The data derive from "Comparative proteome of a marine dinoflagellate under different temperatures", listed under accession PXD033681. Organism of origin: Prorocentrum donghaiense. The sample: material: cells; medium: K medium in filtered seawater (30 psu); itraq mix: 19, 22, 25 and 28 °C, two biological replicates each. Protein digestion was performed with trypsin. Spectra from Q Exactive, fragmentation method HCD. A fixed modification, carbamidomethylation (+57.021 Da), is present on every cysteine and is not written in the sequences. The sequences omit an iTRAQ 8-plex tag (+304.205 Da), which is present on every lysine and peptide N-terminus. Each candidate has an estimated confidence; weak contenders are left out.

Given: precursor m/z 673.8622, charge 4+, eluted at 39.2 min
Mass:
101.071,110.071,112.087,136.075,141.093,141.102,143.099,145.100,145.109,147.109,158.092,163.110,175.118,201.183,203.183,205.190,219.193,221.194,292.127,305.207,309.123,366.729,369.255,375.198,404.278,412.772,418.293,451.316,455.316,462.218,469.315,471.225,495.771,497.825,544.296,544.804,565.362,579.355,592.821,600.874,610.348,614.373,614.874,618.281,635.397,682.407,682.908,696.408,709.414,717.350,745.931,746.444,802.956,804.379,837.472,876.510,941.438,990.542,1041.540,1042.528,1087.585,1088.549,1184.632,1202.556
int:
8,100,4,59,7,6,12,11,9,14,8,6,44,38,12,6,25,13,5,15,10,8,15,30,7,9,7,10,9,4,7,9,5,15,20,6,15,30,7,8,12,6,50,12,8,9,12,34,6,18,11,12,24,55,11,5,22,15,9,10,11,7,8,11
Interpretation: KSLGYAYVNFHSVQDAER, probability 0.99
PTMs: only the fixed ones; Monoisotopic mass: 2691.4230 Da; Precursor mass error: -1.2 ppm; Matched intensity: 58%; Bonds covered: 15 of 17
Ions assigned:
ion	m/z
imm(Q)	101.071
imm(H)	110.071
imm(R-NH3)	112.087
imm(Y)	136.075
y1-NH3	158.092
y1	175.118
internal-GYA	292.127
b1++	369.255
y3	375.198
b2++	412.772
y8-H2O++	462.218
b3++	469.315
y8++	471.225
b4++	497.825
b5++	579.355
b6++	614.874
y5	618.281
b7++	696.408
y6	717.350
b8++	745.931
b9++	802.956
y7	804.379
b10++	876.510
y8	941.438
y10	1202.556